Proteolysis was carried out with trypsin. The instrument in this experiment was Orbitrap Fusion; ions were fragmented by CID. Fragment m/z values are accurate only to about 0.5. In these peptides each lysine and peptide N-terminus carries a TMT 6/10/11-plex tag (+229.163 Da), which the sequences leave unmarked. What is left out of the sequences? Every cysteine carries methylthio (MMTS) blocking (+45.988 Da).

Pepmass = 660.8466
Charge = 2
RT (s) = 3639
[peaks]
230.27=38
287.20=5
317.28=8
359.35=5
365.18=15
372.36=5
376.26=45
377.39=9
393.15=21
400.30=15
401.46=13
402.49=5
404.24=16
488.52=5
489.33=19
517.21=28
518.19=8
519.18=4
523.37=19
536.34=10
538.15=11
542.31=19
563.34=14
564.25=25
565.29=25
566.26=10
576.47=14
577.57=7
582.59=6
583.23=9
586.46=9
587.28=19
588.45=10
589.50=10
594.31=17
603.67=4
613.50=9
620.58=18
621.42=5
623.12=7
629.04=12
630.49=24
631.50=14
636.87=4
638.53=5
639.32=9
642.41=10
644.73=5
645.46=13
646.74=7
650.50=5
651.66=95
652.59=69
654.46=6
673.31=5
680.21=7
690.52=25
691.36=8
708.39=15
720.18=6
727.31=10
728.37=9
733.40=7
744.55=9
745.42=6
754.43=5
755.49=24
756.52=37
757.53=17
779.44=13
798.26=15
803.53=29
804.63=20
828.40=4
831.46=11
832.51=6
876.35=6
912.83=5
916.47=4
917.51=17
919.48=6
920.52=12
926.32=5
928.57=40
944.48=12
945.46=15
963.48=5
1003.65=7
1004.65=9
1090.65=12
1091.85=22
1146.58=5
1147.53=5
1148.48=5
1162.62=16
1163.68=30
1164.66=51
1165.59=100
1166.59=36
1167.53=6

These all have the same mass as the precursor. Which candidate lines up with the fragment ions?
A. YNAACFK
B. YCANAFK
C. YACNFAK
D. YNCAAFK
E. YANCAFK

B, which is YCANAFK.

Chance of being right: 0.99
Explained peaks: 651.66 precursor-H2O^2+, 376.26 y_1, 928.57 y_6, 393.15 b_1, 542.31 b_2, 523.37 y_2, 594.31 y_3, 945.46 b_6, 365.18 a_1, 798.26 b_5, 708.39 y_4, 576.47 y_3-H2O, 779.44 y_5, 727.31 b_4, 377.39 y_1 isotope, 577.57 y_3-H2O isotope, 359.35 y_1-NH3